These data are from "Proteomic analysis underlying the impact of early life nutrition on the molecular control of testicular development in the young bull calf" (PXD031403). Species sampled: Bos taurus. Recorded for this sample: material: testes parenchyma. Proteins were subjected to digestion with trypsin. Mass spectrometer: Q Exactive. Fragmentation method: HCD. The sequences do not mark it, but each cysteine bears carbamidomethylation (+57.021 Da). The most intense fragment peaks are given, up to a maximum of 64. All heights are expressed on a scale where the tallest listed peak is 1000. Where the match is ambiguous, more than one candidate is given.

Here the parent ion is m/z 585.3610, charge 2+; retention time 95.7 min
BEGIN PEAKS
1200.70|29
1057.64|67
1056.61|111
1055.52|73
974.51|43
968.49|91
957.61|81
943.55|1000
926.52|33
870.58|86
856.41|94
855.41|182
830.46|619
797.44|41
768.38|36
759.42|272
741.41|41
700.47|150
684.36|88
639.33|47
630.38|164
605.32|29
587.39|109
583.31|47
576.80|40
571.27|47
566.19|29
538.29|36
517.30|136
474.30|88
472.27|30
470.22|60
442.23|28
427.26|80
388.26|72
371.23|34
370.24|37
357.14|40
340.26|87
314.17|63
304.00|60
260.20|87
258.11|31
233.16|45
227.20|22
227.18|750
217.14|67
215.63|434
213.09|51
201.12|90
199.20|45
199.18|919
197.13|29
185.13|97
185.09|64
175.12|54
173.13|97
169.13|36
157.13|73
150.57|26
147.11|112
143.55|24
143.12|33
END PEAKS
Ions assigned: y1 +K at 147.11; y2 +L at 260.20; y3 +Q at 388.26; y4 +E at 517.30; y5 +L at 630.38; y6 +E at 759.42; y7 +A at 830.46; y8 +L at 943.55; b2 +IL at 227.18; b3 +L at 340.26; y3-H2O at 370.24; y8-NH3 at 926.52; a2 at 199.18; int LA-CO at 157.13; int LA at 185.13; int EQ at 258.11; int LAE at 314.17; int LLAE at 427.26
Possible identities:
* ILLAELEQLK, 99%
Matched intensity: 60%
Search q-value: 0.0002
From protein: Vimentin (VIM, P48616)
Organism: Bos taurus
Measured neutral mass: 1168.707 Da
Another precursor seems to contribute: DPSGLLISVIR [z=2] - y1 at 175.12; b2 at 213.09; b5 at 470.22; y4 at 474.30; b6 at 583.31; y5 at 587.39; y6 at 700.47; y8 at 870.58; y9 at 957.61